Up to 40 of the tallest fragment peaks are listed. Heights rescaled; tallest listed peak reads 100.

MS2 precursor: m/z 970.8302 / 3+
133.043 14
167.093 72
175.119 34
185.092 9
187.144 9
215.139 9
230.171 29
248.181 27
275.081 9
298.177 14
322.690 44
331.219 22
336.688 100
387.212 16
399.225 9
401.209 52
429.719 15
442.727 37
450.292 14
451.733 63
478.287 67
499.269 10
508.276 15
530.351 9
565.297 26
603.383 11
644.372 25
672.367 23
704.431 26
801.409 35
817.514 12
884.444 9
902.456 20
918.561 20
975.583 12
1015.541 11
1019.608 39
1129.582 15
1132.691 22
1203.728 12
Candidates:
1. (+229.16)-TFH(+57.02)ETLNC(+57.02)C(+57.02)GSNALTTLTTTILR (fairly high, 90%)
Modifications: a TMT 6/10/11-plex tag on the N-terminus, carbamidomethylation on H3, carbamidomethylation on C8 and carbamidomethylation on C9
Molecular formula: C120[13C]4H205N34[15N]O41S2
Explained intensity: 78%
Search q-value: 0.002
Source protein: CD81 antigen (Cd81, P35762)
Residues: 149-171
Species: Mus musculus
Peaks accounted for:
133.043 14 C(cam) immonium
167.093 72 unassigned
175.119 34 y1
185.092 9 unassigned
187.144 9 int. TL-CO
215.139 9 int. TL
230.171 29 cleaved tag
248.181 27 unassigned
275.081 9 int. NC(+57.02)
298.177 14 unassigned
322.690 44 unassigned
331.219 22 b1
336.688 100 b3(2+)
387.212 16 unassigned
399.225 9 unassigned
401.209 52 b4(2+)
429.719 15 unassigned
442.727 37 b5-H2O(2+)
450.292 14 a2
451.733 63 b5(2+)
478.287 67 b2
499.269 10 b6-H2O(2+)
508.276 15 b6(2+)
530.351 9 unassigned
565.297 26 b7(2+)
603.383 11 y5
644.372 25 a3
672.367 23 b3
704.431 26 y6
801.409 35 b4
817.514 12 y7
884.444 9 b5-H2O
902.456 20 b5
918.561 20 y8
975.583 12 unassigned
1015.541 11 b6
1019.608 39 y9
1129.582 15 b7
1132.691 22 y10
1203.728 12 y11

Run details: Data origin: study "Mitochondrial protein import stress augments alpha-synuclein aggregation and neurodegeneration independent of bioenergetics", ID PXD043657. The origin of the sample is Mus musculus. Sample conditions: material: spinal cord, Triton X-100 insoluble fraction; extract: 0.5% Triton X-100 insoluble fraction. Proteins were proteolysed with trypsin. Instrument used: Orbitrap Fusion Lumos.